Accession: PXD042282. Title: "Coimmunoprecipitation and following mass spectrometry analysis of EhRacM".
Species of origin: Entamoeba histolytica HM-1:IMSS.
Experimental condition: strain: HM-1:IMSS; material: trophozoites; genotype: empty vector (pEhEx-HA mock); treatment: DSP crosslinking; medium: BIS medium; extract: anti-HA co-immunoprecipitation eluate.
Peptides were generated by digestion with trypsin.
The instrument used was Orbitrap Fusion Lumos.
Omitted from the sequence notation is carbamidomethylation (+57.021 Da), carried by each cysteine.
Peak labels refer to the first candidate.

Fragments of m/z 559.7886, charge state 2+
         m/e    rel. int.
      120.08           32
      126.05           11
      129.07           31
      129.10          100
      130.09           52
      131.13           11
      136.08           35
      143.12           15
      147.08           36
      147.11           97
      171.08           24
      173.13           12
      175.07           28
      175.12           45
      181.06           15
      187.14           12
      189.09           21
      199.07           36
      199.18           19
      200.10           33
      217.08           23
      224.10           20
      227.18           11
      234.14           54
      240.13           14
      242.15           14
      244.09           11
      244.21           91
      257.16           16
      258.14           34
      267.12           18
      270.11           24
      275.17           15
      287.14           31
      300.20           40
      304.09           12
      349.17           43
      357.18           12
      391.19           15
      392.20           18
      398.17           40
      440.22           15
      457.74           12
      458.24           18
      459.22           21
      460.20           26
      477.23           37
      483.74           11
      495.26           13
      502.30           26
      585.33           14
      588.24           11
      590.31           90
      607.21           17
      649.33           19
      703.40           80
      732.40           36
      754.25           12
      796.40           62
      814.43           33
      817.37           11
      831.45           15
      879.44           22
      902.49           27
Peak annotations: y1 +K (147.11), y2 +S (234.14), y3 +D (349.17), y4 +Q (477.23), y5 +L (590.31), y6 +L (703.40), y7 +Q (831.45), y8 +A (902.49), b2 +ES (217.08), y1-H2O (129.10), y1-NH3 (130.09), y4-H2O (459.22), y4-NH3 (460.20), y7-NH3 (814.43), b2-H2O (199.07), b3-H2O (270.11), b4-H2O (398.17), a2 (189.09), internal SAQ (287.14), internal LQD (357.18)
Interpretation: ESAQLLQDSK (99%)
Theoretical neutral mass: 1117.5615 Da
Precursor mass error: +1.0 ppm
Matched intensity: 47%
Bond coverage: 8 of 9
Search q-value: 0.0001
Measured neutral mass: 1117.563 Da